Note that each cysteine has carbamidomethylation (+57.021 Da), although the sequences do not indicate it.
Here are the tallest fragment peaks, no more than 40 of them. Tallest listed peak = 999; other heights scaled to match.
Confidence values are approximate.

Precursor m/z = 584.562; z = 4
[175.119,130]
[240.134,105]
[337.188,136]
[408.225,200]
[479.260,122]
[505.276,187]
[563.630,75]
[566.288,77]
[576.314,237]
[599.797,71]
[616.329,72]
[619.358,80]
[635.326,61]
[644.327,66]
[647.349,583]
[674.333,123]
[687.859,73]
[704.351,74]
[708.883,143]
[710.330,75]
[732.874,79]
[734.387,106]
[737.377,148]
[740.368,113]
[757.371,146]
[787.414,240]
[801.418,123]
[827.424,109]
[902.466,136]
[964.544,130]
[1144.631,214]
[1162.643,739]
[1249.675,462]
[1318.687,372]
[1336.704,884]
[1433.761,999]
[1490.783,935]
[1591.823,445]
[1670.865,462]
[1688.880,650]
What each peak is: 175.12: y1 +R, 964.54: y8, 1162.64: y10 +PT, 1249.68: y11 +S, 1336.70: y12 +S, 1433.76: y13 +P, 1490.78: y14 +G, 1591.82: y15 +T, 1688.88: y16 +P, 563.63: y16^3, 240.13: b3 +APA, 337.19: b4 +P, 408.23: b5 +A, 505.28: b6 +P, 576.31: b7 +A, 647.35: b8 +A, 902.47: b11 +PTG, 1144.63: y10-18, 1318.69: y12-18, 737.38: y14-17^2, 787.41: y15-18^2, 1670.87: y16-18, 619.36: a8
Plausible peptides:
#1 APAPAPAAPTGPSSPTPGPRPERR (0.99)
Calculated monoisotopic mass: 2334.2193 Da | Backbone bonds with an ion: 14 of 23 | Precursor neutral mass: 2334.219 Da

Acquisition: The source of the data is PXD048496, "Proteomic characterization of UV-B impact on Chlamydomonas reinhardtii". Taxonomy: Chlamydomonas reinhardtii. Recorded for this sample: material: cells, membrane-enriched pellet; treatment: UV-B; time: 16 h; medium: High Salt Medium. Enzyme used for proteolysis: trypsin. Source instrument: Q Exactive HF.